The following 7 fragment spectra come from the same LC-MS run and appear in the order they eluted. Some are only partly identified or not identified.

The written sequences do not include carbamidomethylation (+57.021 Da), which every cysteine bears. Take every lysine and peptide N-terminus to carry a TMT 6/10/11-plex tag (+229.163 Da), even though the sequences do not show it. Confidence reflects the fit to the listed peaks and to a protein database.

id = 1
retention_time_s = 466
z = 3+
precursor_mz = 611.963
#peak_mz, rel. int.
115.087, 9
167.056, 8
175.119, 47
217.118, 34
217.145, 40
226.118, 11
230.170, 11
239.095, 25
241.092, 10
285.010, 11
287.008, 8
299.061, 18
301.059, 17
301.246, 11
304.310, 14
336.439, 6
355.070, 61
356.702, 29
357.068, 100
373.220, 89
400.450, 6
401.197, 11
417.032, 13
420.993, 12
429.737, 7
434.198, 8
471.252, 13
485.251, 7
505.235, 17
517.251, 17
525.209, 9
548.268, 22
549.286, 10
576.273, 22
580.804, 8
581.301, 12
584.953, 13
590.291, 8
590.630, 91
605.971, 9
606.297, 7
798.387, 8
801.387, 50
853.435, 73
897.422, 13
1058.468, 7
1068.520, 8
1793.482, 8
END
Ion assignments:
| m/z | ion |
|---|---|
| 590.630 | precursor-64(3+) |
| 801.387 | y8 |
| 175.119 | y1 |
| 356.702 | b4(2+) |
| 576.273 | y6 |
| 517.251 | b7(2+) |
| 505.235 | y5 |
| 230.170 | cleaved tag |
| 401.197 | y8(2+) |
| 434.198 | y4 |
Suggested sequence: RPNDSSM[Oxidation]PQAASGDR, probability 90%
Molecular formula: C69[13C]4H121N24[15N]O28S
From protein: Nuclear receptor coactivator (Ncoa2, F1MA61)
Stretches of unproven order: R1-D4, S5-M7, P8-Q9, S12-D14

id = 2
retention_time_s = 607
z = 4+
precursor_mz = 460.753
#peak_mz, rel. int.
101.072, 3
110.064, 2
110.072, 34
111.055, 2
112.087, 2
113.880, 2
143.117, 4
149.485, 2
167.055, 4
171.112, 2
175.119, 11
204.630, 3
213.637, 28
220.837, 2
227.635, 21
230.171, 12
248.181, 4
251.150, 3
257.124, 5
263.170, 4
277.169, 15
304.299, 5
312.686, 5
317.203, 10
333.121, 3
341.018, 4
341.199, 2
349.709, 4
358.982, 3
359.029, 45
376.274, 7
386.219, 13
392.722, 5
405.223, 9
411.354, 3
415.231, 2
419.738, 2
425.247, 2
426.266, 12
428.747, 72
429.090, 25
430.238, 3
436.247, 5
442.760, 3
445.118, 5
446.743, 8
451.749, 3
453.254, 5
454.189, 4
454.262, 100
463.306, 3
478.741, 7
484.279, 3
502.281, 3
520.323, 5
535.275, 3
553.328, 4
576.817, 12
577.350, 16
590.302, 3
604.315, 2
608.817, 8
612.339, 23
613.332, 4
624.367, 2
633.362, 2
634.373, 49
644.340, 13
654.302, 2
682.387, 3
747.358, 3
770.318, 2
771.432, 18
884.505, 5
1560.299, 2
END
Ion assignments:
| m/z | ion |
|---|---|
| 454.262 | b2 |
| 634.373 | y5 |
| 110.072 | immonium H |
| 612.339 | y11-64(2+) |
| 227.635 | b2(2+) |
| 771.432 | y6 |
| 577.350 | y4 |
| 277.169 | b3(2+) |
| 644.340 | y11(2+) |
| 386.219 | y6(2+) |
| 426.266 | a2 |
| 576.817 | y10-64(2+) |
| 230.171 | cleaved tag |
| 317.203 | b1 |
| 405.223 | b6(2+) |
| 608.817 | y10(2+) |
| 376.274 | y1 |
| 478.741 | b7(2+) |
| 257.124 | int(AGQ) |
| 436.247 | b2-18 |
| 312.686 | b4(2+) |
| 520.323 | y3 |
| 884.505 | y7 |
| 143.117 | int(VA-28) |
| 553.328 | b3 |
| 251.150 | int(LH) |
| 463.306 | y2 |
| 101.072 | immonium Q |
| 333.121 | int(GQM[Oxidation]) |
| 442.760 | y7(2+) |
| 624.367 | b4 |
| 341.199 | b5(2+) |
| 171.112 | int(VA) |
Suggested sequence: SHVAGQM[Oxidation]LHGGGSK, probability 99%
Molecular formula: C72[13C]8H132N22[15N]2O23S
From protein: Carnitine O-acetyltransferase (Crat, Q704S8)
Stretches of unproven order: none

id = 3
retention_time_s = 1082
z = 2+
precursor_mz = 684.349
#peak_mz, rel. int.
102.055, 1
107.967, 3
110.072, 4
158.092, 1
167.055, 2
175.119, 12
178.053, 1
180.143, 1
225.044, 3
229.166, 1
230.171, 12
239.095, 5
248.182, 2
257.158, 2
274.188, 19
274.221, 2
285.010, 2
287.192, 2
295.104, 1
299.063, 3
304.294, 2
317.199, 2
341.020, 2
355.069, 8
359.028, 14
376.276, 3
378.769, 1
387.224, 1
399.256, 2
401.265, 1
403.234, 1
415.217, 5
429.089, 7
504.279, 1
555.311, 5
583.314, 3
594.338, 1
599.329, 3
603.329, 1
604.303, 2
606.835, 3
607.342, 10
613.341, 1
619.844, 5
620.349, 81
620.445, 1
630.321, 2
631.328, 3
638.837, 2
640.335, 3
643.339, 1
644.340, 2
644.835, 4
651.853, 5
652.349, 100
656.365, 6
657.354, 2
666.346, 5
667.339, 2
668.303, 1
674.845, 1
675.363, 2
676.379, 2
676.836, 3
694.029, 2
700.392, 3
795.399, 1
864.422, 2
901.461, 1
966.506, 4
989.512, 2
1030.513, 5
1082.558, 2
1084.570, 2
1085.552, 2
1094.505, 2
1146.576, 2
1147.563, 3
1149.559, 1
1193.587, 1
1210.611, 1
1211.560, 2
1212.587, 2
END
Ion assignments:
| m/z | ion |
|---|---|
| 652.349 | precursor-64(2+) |
| 274.188 | y2 |
| 175.119 | y1 |
| 230.171 | cleaved tag |
| 1030.513 | b8-64 |
| 700.392 | y6 |
| 257.158 | y2-17 |
| 1094.505 | b8 |
| 864.422 | b6 |
| 287.192 | b1 |
| 158.092 | y1-17 |
| 102.055 | immonium E |
| 668.303 | b4 |
| 504.279 | y4 |
| 1193.587 | b9 |
| 403.234 | y3 |
Suggested sequence: GM[Oxidation]M[Oxidation]SPVTEVR, probability 90%
Molecular formula: C53[13C]4H99N14[15N]O19S2
From protein: Ecm29 proteasome adaptor and scaffold (Ecpas, A0A8I6A123)
Stretches of unproven order: M2-S4, P5-V6

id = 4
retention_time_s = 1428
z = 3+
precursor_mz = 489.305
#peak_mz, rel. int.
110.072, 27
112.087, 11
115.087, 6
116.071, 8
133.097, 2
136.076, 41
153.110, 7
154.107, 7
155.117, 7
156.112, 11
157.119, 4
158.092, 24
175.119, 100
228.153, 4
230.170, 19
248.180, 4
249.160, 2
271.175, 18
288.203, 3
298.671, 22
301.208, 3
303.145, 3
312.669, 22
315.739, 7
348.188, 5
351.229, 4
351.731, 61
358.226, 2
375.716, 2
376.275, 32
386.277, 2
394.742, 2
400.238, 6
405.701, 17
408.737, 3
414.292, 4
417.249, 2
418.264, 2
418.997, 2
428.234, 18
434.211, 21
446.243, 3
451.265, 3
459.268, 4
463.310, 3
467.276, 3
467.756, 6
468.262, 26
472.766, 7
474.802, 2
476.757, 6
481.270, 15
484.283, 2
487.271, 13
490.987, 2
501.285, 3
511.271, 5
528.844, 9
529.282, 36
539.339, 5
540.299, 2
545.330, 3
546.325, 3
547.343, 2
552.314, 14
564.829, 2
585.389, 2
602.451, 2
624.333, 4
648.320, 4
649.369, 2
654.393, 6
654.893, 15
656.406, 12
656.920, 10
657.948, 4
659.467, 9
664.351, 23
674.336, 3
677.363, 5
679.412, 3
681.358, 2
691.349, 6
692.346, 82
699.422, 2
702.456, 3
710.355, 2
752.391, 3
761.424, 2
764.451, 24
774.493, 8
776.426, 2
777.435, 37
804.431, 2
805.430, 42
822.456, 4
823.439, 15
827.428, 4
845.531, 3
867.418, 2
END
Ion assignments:
| m/z | ion |
|---|---|
| 351.731 | b2(2+) |
| 376.275 | y1 |
| 764.451 | y5 |
| 230.170 | cleaved tag |
| 463.310 | y2 |
| 702.456 | b2 |
Suggested sequence: KDPGFSK, probability 70%

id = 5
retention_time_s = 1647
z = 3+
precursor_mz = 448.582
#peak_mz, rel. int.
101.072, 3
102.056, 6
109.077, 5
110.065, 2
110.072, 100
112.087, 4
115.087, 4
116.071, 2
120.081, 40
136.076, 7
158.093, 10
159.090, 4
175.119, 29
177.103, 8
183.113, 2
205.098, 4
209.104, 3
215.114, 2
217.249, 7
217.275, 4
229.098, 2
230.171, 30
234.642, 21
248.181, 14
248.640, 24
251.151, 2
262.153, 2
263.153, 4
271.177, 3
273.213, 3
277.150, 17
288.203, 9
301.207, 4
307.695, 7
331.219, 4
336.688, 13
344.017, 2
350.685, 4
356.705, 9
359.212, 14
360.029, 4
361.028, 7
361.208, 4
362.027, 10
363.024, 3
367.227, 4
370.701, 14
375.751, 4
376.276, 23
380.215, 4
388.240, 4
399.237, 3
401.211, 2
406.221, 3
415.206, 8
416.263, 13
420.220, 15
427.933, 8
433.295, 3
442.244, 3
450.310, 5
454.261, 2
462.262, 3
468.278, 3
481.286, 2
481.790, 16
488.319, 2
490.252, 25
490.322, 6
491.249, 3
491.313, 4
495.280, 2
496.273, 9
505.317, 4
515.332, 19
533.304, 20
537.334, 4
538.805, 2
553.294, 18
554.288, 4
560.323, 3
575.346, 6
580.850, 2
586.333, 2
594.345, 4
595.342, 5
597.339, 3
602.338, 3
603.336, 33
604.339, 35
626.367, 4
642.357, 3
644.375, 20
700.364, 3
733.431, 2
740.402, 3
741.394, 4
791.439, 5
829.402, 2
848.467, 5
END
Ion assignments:
| m/z | ion |
|---|---|
| 110.072 | immonium H |
| 120.081 | immonium F |
| 230.171 | cleaved tag |
| 175.119 | y1 |
| 248.640 | b2(2+) |
| 644.375 | y5 |
| 515.332 | y4 |
| 553.294 | b3 |
| 277.150 | b3(2+) |
| 359.212 | b1 |
| 416.263 | y3 |
| 158.093 | y1-17 |
| 288.203 | y2 |
| 496.273 | b2 |
| 177.103 | int(GF-28) |
| 415.206 | b5(2+) |
| 102.056 | immonium E |
| 848.467 | y7 |
| 791.439 | y6 |
| 112.087 | immonium R-17 |
| 626.367 | y5-18 |
| 205.098 | int(GF) |
| 350.685 | b4(2+) |
| 331.219 | a1 |
| 101.072 | immonium Q |
| 700.364 | b4 |
| 468.278 | a2 |
| 399.237 | y3-17 |
| 271.177 | y2-17 |
| 829.402 | b5 |
Suggested sequence: EHGFEVQLR, probability 99%
Molecular formula: C57[13C]4H95N16[15N]O17
From protein: Sodium channel and clathrin linker 1 (Sclt1, Q8CJ99)
Stretches of unproven order: none

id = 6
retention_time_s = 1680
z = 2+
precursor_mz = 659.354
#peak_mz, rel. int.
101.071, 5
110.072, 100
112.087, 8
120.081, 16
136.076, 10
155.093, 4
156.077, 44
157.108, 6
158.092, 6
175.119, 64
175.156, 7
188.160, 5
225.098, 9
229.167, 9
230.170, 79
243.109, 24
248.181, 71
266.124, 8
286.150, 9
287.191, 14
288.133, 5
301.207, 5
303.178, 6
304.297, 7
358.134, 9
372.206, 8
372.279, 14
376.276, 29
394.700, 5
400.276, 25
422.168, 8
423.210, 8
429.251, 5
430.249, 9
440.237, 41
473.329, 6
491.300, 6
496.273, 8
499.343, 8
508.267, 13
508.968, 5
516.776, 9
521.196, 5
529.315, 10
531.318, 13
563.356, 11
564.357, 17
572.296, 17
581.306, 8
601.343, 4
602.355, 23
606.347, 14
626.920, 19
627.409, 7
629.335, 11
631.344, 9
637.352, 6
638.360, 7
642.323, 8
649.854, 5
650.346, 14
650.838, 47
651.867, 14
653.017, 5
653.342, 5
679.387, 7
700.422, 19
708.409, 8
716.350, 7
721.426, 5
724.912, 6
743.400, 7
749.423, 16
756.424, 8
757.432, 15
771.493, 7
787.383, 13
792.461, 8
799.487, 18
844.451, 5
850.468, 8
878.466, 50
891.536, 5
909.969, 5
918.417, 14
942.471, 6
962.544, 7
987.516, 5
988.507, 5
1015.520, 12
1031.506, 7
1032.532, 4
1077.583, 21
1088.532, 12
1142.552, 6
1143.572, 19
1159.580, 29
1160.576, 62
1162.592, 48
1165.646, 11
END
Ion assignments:
| m/z | ion |
|---|---|
| 110.072 | immonium H |
| 230.170 | cleaved tag |
| 175.119 | y1 |
| 878.466 | b6 |
| 650.838 | precursor-17(2+) |
| 440.237 | y3 |
| 400.276 | b2 |
| 602.355 | b4 |
| 1143.572 | b8 |
| 572.296 | b8(2+) |
| 120.081 | immonium F |
| 749.423 | b5 |
| 287.191 | b1 |
| 650.346 | precursor-18(2+) |
| 918.417 | y7 |
| 372.279 | a2 |
| 531.318 | b3 |
| 787.383 | y6 |
| 508.267 | b7(2+) |
| 1015.520 | b7 |
| 286.150 | y2-17 |
| 423.210 | y3-17 |
| 850.468 | a6 |
| 112.087 | immonium R-17 |
| 1031.506 | y8 |
| 716.350 | y5 |
| 158.092 | y1-17 |
| 303.178 | y2 |
| 157.108 | y1-18 |
| 101.071 | immonium Q |
| 721.426 | a5 |
Suggested sequence: GLMAFEHQR, probability 99%
Molecular formula: C55[13C]4H93N16[15N]O15S
From protein: Glucosidase II alpha subunit (Ganab, D3ZAN3)
Stretches of unproven order: none

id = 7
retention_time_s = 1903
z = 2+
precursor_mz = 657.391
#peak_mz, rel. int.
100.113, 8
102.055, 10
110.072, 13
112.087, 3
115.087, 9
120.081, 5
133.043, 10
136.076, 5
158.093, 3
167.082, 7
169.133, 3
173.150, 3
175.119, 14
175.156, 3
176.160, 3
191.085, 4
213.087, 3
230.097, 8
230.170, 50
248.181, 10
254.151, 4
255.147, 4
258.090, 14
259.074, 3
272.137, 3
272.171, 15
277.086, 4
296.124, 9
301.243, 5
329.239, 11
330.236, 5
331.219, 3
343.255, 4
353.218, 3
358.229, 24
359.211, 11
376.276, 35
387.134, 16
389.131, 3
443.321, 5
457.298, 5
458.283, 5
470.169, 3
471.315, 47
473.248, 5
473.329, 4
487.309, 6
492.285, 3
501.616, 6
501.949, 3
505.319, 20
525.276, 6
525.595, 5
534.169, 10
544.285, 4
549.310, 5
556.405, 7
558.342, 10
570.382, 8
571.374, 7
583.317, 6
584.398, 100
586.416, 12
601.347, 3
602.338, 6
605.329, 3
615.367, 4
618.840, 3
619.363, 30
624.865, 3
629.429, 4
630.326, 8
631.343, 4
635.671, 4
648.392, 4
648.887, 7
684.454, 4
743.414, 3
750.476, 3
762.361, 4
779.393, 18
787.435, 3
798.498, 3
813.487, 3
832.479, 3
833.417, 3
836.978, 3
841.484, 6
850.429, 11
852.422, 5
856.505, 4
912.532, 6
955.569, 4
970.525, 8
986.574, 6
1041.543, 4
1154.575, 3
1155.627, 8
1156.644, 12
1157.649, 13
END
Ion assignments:
| m/z | ion |
|---|---|
| 230.170 | cleaved tag |
| 175.119 | y1 |
| 359.211 | b1 |
| 102.055 | immonium E |
| 630.326 | y5 |
| 648.887 | precursor-17(2+) |
| 571.374 | b3 |
| 912.532 | b6 |
| 458.283 | b2 |
| 648.392 | precursor-18(2+) |
| 684.454 | b4 |
| 955.569 | y8 |
| 856.505 | y7 |
| 798.498 | b5 |
| 743.414 | y6 |
| 158.093 | y1-17 |
| 112.087 | immonium R-17 |
| 272.137 | y2-17 |
| 331.219 | a1 |
Suggested sequence: EVLINNINR, probability 90%
Molecular formula: C54[13C]4H101N16[15N]O17
From protein: Eukaryotic translation initiation factor 2 subunit 1 (Eif2s1, P68101)
Stretches of unproven order: I7-N8

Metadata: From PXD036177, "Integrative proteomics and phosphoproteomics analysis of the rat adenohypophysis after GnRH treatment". The analysed material came from Rattus norvegicus. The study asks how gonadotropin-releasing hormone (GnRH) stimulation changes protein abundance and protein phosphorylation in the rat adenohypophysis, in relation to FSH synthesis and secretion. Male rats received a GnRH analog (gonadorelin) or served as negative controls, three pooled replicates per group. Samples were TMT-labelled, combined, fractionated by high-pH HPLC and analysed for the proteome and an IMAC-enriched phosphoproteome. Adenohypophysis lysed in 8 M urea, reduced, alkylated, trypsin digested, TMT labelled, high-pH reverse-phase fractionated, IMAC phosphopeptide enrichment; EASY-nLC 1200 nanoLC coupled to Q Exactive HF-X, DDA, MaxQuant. Conditions of this sample: material: adenohypophysis; multiplexed conditions: negative control and GnRH (gonadorelin) treated. Proteins were subjected to digestion with trypsin. How were the ions fragmented? By HCD.